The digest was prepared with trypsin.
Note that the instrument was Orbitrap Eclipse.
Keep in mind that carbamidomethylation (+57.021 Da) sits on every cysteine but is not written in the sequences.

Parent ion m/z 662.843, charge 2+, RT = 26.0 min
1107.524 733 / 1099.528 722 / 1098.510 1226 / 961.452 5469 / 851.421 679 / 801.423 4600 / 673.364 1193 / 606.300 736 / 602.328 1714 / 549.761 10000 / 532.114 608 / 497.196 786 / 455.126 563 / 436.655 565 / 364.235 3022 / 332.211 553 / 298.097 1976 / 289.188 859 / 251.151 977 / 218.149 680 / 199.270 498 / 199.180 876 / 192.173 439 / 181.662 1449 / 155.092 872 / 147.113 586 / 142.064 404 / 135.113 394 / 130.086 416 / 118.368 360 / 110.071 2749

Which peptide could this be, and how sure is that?
#1 IIHCGAAGAGQAAK	confident, 99%

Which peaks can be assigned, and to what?
H immonium = 110.07 | y1-NH3 = 130.09 | y1 = 147.11 | a2 = 199.18 | y2 = 218.15 | int. IH = 251.15 | y3 = 289.19 | int. HC = 298.10 | b3 = 364.24 | y12^2 = 549.76 | y7 = 602.33 | y13^2 = 606.30 | y8 = 673.36 | y10 = 801.42 | b9 = 851.42 | y11 = 961.45 | y12 = 1098.51

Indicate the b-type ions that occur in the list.
b3 and b9.

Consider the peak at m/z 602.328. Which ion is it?
The m/z 602.328 peak is y7, meaning the last 7 residues (GAGQAAK), charge 1+.

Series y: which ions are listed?
y1, y2, y3, y7, y8, y10, y11, y12 and y13.

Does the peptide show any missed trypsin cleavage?
None present.